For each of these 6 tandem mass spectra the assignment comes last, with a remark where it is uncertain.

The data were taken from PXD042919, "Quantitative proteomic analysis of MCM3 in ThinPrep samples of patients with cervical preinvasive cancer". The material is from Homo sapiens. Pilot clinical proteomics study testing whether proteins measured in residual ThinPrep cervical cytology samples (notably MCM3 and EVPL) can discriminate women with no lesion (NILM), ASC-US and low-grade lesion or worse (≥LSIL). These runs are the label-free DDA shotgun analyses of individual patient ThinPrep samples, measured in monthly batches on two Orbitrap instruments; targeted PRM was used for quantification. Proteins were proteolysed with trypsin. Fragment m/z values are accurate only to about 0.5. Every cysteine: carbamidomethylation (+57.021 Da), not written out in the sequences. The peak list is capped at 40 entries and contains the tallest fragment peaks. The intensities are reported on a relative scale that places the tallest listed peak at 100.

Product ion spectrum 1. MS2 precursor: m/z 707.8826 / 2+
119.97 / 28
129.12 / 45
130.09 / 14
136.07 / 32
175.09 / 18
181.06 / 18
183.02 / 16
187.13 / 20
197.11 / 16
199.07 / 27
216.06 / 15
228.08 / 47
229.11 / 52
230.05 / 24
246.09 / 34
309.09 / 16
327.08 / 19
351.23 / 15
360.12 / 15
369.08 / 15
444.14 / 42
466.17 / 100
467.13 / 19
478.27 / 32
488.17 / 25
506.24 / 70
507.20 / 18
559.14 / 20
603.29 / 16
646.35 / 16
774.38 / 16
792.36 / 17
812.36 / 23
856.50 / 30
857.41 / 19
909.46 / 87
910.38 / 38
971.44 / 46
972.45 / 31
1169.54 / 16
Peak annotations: 136.07 [immonium Y]; 228.08 [y2-H2O]; 229.11 [y2-NH3]; 246.09 [y2]; 444.14 [y4]; 478.27 [a4]; 488.17 [b4-H2O]; 506.24 [b4]; 507.20 [b4 isotope]; 559.14 [y5]; 603.29 [b5]; 812.36 [y8]; 856.50 [b8]; 857.41 [b8 isotope]; 909.46 [y9]; 910.38 [y9 isotope]; 971.44 [b9]; 972.45 [b9 isotope]; 1169.54 [b11]
Putative peptide: KYTLPPGVDPTQV [fairly confident]
Precursor mass error: +0.2 ppm; Bonds covered: 5 of 12; Source protein: Heat shock protein beta-1 (HSPB1, P04792); Protein positions: 141-153; Specificity: one end was not made by the enzyme

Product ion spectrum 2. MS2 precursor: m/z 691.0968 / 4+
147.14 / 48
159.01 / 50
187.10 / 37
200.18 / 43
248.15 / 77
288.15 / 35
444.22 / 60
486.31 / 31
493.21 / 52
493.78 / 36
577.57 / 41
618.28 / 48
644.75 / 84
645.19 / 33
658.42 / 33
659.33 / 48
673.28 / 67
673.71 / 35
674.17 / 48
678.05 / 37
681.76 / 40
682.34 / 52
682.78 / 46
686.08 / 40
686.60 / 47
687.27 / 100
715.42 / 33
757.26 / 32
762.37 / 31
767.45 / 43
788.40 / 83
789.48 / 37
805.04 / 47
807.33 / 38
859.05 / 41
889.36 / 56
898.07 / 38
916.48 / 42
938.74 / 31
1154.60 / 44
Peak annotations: 147.14 [y1]; 159.01 [a2]; 187.10 [b2]; 248.15 [y2]; 444.22 [y4]; 493.21 [b4]; 618.28 [y6]; 686.60 [parent-H2O++++]; 757.26 [y20+++]; 788.40 [y8]; 789.48 [y8 isotope]; 807.33 [y15++]; 889.36 [y16++]; 916.48 [y9]; 938.74 [y17++]; 1154.60 [y11]
Putative peptide: ADYE(me)KHKVYACEVTHQGLSSPVTK [doubtful] / ADYEK(me)HKVYACEVTHQGLSSPVTK [doubtful] / ADYEKHK(me)VYACEVTHQGLSSPVTK [doubtful] / ADYEKHKVYACE(me)VTHQGLSSPVTK [doubtful]

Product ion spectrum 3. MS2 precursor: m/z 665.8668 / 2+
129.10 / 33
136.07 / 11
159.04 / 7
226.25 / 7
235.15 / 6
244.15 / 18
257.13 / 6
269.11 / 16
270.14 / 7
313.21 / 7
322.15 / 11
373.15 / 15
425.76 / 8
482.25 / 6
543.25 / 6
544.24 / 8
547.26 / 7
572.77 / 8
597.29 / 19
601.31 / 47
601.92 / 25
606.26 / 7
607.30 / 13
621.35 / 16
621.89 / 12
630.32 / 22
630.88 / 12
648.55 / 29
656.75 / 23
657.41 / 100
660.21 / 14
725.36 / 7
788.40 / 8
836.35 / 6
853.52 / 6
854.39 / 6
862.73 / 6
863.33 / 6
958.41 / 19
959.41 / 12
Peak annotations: 129.10 [y1-H2O]; 136.07 [immonium Y]; 226.25 [y2-H2O]; 244.15 [y2]; 322.15 [a2]; 572.77 [y10++]; 597.29 [y6]; 606.26 [b4]; 656.75 [parent-H2O++]; 725.36 [y7]; 853.52 [y8]
Putative peptide: WYQQKPGKAPK [confident]
Precursor mass error: -0.2 ppm; Bonds covered: 5 of 10; Specificity: one end was not made by the enzyme

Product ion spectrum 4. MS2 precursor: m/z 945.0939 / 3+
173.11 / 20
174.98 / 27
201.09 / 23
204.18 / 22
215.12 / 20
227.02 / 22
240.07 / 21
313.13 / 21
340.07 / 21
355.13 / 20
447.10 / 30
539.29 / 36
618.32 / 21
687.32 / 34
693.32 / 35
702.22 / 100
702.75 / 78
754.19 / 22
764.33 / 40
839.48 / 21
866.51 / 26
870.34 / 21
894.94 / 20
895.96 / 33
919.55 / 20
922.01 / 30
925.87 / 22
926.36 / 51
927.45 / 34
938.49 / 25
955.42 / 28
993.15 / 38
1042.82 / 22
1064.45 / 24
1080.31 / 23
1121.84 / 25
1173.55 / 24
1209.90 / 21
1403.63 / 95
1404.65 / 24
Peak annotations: 174.98 [y1]; 447.10 [b3]; 618.32 [y6-H2O]; 693.32 [y15-H2O++]; 702.22 [y15++]; 764.33 [y8]; 922.01 [y20-H2O++]; 955.42 [b8-H2O]; 1064.45 [y11]; 1403.63 [y15]; 1404.65 [y15 isotope]
Putative peptide: WMQ(deam)VSNPEAGETVPGGQAQTGASTESGR [leaning] / WMQVSN(deam)PEAGETVPGGQAQTGASTESGR [doubtful] / WMQVSNPEAGETVPGGQ(deam)AQTGASTESGR [doubtful]
Source protein: Cornulin (CRNN, Q9UBG3); Protein positions: 387-414

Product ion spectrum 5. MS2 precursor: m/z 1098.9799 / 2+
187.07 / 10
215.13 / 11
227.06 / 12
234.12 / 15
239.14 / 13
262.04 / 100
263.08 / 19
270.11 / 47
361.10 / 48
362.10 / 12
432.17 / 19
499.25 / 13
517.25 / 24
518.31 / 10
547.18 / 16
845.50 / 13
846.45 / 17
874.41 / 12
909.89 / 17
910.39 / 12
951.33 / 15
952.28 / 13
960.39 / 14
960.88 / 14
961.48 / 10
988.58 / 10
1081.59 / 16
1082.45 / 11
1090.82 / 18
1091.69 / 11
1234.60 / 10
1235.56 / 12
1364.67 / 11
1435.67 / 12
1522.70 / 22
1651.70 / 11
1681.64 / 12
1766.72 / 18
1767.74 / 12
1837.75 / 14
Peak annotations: 234.12 [a2]; 262.04 [b2]; 361.10 [b3]; 362.10 [b3 isotope]; 432.17 [b4]; 499.25 [y4-H2O]; 517.25 [y4]; 518.31 [y4 isotope]; 547.18 [b5]; 845.50 [y7]; 874.41 [y15-H2O++]; 960.39 [y8]; 1234.60 [y10]
Putative peptide: TCVADESAENCDKSLHTLF [fairly confident]
Precursor mass error: -0.5 ppm; Bonds covered: 8 of 18; Source protein: Albumin (ALB, P02768); Protein positions: 76-94; Specificity: one end was not made by the enzyme

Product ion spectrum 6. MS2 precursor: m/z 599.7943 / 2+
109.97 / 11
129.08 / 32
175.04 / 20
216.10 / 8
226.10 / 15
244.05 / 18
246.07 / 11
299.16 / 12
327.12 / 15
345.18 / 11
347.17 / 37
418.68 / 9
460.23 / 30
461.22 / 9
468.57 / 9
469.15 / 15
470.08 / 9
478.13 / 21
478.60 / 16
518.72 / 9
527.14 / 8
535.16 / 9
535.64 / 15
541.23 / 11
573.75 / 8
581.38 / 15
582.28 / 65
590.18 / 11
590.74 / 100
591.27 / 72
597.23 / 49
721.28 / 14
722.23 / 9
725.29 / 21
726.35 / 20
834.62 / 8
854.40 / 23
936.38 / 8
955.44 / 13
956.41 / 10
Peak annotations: 109.97 [immonium H]; 175.04 [y1]; 216.10 [a2]; 226.10 [b2-H2O]; 244.05 [b2]; 246.07 [y2]; 299.16 [y5++]; 327.12 [b3-H2O]; 345.18 [b3]; 347.17 [y3]; 460.23 [y4]; 461.22 [y4 isotope]; 478.13 [y8++]; 535.16 [y9++]; 590.74 [parent-H2O++]; 597.23 [y5]; 721.28 [b6-H2O]; 726.35 [y6]; 854.40 [y7]; 936.38 [b8-NH3]; 955.44 [y8]; 956.41 [y8 isotope]
Putative peptide: ENTQQ(deam)HITAR [tentative] / ENTQ(deam)QHITAR [tentative]
Source protein: Cathepsin G (CTSG, P08311); Protein positions: 83-92